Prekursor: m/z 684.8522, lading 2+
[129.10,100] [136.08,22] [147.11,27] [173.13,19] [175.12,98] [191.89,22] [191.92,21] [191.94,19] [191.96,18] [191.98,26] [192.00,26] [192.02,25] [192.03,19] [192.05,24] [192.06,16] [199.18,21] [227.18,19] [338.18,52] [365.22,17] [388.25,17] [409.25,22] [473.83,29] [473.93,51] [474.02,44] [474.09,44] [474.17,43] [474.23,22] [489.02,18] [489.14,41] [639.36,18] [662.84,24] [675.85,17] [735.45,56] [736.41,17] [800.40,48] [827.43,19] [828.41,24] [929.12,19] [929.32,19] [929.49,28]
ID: unknown

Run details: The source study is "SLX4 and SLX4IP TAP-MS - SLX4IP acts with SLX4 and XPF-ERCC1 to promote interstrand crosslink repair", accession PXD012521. This sample is of Homo sapiens origin. Recorded for this sample: strain: HEK293T; material: cells; treatment: mitomycin C; dose: 100 ng/ml; time: 24 h; extract: tandem affinity purification (streptavidin and S-protein beads). Proteins were proteolysed with trypsin. Instrument: Q Exactive (fragmentation by HCD).